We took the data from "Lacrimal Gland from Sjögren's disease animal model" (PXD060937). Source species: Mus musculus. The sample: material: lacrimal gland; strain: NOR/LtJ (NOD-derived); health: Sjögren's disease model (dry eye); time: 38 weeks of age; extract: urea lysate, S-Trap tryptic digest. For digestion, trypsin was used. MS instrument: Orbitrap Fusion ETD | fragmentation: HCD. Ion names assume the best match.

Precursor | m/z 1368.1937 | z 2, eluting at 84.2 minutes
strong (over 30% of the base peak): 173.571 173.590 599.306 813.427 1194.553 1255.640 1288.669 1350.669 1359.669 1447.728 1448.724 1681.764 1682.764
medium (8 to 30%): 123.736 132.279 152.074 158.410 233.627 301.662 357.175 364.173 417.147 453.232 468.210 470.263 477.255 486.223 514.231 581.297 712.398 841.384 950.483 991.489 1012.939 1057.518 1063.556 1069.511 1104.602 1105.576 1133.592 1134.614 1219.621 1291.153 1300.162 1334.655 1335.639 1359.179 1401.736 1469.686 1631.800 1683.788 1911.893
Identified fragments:
- 1288.669: y13
- 1359.669: prec-NH3(2+)
- 1448.724: b15 13C
- 1447.728: b15
- 1334.655: b14
- 991.489: b11
- 1401.736: y14
- 477.255: y4
- 1063.556: y10
- 364.173: y3
- 1104.602: b12
- 1219.621: b13
- 470.263: b5
- 950.483: y9
- 357.175: b4
- 1631.800: y16
- 1359.179: prec-H2O(2+)
Leading candidate: VADALANAAGHLDDLPGALSALSDLHAH
Certainty: probable
Theoretical neutral mass: 2734.3675 Da; Explained intensity: 37%; Bonds covered: 11 of 27; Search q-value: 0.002; Neutral mass: 2734.373 Da